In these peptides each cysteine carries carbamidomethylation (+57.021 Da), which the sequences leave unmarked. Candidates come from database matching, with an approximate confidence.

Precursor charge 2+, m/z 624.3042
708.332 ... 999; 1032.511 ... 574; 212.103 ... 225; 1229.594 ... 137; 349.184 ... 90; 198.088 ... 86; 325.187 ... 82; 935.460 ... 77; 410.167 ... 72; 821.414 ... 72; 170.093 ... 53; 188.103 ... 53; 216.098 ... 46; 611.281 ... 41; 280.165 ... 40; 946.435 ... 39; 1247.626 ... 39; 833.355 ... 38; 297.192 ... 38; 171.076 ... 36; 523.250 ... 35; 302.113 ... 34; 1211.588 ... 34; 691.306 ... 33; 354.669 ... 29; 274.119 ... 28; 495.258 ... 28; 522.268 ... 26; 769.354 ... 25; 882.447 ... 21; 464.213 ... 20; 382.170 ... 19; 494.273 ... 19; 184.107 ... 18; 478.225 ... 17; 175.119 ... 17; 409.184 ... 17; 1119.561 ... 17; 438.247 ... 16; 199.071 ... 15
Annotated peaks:
m/z 175.119: y(1)+
m/z 184.107: int PN-CO
m/z 188.103: a(2)+
m/z 198.088: b(2)-H2O+
m/z 199.071: b(2)-NH3+
m/z 212.103: int PN
m/z 216.098: b(2)+
m/z 325.187: int PNI
m/z 349.184: y(3)+
m/z 354.669: y(6)++
m/z 409.184: b(4)-H2O+
m/z 410.167: b(4)-NH3+
m/z 464.213: y(4)+
m/z 522.268: b(5)-H2O+
m/z 523.250: b(5)-NH3+
m/z 611.281: y(5)+
m/z 691.306: y(6)-NH3+
m/z 708.332: y(6)+
m/z 821.414: y(7)+
m/z 935.460: y(8)+
m/z 1032.511: y(9)+
Proposed sequence: QSPNIPFDSSR
Confidence: 99%
PTMs: none
Molecular formula: C53H82N16O19
Calculated mass: 1246.5942 Da
Share of listed intensity explained: 79%
Cleavages seen: 8 of 10
From protein: Ribosomal RNA processing protein 1 homolog (LOC113502729, A0A7E5WHI2)
Protein positions: 650-660
Neutral mass: 1246.594 Da
Order taken from the database: Q1-S2

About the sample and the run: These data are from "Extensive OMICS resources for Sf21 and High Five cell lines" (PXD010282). The study covers Spodoptera frugiperda and Trichoplusia ni. The sample: strain: High Five; material: cells; extract: tryptic peptides, high pH reversed-phase prefractionated; method: MaxQuant Andromeda peak list, HCD FTMS. Proteolysis: trypsin. Peaks come from MaxQuant's processed lists, in which most multiply charged fragments are given as 1+.